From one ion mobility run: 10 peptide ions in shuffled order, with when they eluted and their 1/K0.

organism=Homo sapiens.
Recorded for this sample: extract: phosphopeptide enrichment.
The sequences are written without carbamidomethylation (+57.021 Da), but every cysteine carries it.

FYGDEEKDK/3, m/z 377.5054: 9.5 min, 1/K0 0.732
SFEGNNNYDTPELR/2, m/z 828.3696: 23.1 min, 1/K0 1.000
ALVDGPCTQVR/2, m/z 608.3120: 18.2 min, 1/K0 0.884
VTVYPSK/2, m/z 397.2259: 11.6 min, 1/K0 0.751
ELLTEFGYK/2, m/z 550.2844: 32.3 min, 1/K0 0.839
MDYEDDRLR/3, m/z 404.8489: 15.9 min, 1/K0 0.721
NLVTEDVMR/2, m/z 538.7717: 24.9 min, 1/K0 0.843
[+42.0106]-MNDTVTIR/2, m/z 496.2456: 25.6 min, 1/K0 0.816
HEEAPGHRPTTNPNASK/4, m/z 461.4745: 5.2 min, 1/K0 0.790
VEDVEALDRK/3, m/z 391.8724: 14.5 min, 1/K0 0.719